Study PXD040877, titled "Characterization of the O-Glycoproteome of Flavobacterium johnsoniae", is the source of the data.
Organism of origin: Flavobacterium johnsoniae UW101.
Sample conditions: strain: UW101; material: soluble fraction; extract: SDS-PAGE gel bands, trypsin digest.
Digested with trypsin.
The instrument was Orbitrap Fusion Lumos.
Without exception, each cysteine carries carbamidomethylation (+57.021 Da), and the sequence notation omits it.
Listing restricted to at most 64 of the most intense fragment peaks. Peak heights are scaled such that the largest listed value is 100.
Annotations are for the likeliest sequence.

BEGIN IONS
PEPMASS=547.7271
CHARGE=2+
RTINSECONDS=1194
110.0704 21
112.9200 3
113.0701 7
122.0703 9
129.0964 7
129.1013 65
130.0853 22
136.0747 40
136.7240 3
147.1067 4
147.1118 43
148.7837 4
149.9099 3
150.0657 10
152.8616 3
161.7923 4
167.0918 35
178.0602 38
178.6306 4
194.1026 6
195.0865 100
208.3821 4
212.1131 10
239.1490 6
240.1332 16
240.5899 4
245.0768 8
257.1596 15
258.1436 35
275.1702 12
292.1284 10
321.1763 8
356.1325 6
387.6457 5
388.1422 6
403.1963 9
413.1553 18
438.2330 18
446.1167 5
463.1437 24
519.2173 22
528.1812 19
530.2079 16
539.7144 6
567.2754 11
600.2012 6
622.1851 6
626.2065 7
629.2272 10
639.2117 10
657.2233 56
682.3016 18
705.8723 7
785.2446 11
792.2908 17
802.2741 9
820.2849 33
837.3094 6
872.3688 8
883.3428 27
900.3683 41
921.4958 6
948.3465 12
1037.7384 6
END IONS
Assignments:
- y1+ +K, 147.1118
- y2+ +Q, 275.1702
- y3+ +Y, 438.2330
- y4+ +E, 567.2754
- y5+ +D, 682.3016
- y6+ +W[+31.9898], 900.3683
- y7++ +H, 519.2173
- b2+ +GH, 195.0865
- b3+ +W[+31.9898], 413.1553
- b4+ +D, 528.1812
- b5+ +E, 657.2233
- b6+ +Y, 820.2849
- b7+ +Q, 948.3465
- y1-H2O+, 129.1013
- y1-NH3+, 130.0853
- y2-H2O+, 257.1596
- y2-NH3+, 258.1436
- y6-NH3+, 883.3428
- b5-H2O+, 639.2117
- b6-H2O+, 802.2741
- a2+, 167.0918
- a5+, 629.2272
- a6+, 792.2908
- int(DE), 245.0768
- int(YQ), 292.1284
- int(HW[+31.9898]), 356.1325
- int(W[+31.9898]DE), 463.1437
- int(HW[+31.9898]DE), 600.2012
- int(W[+31.9898]DEY), 626.2065
- Imm-H, 110.0704
- Imm-Y, 136.0747
Top candidate: GHW[+31.9898]DEYQK - 90%
Elemental formula: C48H63N13O17
Theoretical neutral mass: 1093.4465 Da
Mass error: -6.2 ppm
Explained intensity: 75%
Bonds covered: 7 of 7
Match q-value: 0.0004
Species: Flavobacterium johnsoniae
Measured neutral mass: 1093.440 Da